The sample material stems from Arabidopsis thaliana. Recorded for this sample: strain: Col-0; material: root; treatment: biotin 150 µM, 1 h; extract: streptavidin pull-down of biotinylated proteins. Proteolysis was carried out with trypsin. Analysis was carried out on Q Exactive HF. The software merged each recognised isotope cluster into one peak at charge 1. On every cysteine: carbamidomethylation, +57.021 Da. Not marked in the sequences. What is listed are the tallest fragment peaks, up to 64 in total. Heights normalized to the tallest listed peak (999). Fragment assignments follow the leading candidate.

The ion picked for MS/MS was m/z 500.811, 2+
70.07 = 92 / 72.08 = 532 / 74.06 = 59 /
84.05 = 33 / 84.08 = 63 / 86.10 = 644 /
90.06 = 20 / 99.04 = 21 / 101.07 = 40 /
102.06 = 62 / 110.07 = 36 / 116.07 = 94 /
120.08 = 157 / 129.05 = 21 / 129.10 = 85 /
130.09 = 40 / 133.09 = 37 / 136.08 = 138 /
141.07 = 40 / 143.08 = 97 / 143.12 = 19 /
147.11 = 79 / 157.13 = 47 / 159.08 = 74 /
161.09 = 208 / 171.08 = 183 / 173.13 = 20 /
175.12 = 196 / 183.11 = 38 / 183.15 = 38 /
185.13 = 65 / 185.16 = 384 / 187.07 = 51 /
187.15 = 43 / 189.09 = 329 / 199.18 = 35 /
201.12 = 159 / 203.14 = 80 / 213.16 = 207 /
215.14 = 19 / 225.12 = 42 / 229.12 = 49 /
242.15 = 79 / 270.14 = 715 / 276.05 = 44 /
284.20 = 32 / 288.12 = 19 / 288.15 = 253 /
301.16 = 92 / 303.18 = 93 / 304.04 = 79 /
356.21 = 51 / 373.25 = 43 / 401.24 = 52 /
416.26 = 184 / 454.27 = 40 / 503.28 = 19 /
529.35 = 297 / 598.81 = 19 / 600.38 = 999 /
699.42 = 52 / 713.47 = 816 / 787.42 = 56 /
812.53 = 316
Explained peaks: {"y1": 175.12, "y2": 303.18, "y3": 416.26, "y4": 529.35, "y5": 600.38, "y6": 713.47, "y7": 812.53, "b2": 189.09, "b3": 288.15, "b4": 401.24, "b2-H2O": 171.08, "b3-H2O": 270.14, "b5-H2O": 454.27, "a2": 161.09, "a4": 373.25, "internal IA-CO": 157.13, "internal TV-CO": 173.13, "internal TV-H2O": 183.11, "internal IA": 185.13, "internal VI-CO": 185.16, "internal TV": 201.12, "internal VI": 213.16, "internal LQ": 242.15, "internal VIA": 284.20, "Imm-V": 72.08, "Imm-T": 74.06, "Imm-Q-NH3": 84.05, "Imm-L/I": 86.10, "Imm-Q": 101.07}
Top candidate: STVIALLQR
Est. probability: 0.95
Also possible: none found
Modified residues: none
Explained intensity: 78%
Residues the ladder does not order: S1-T2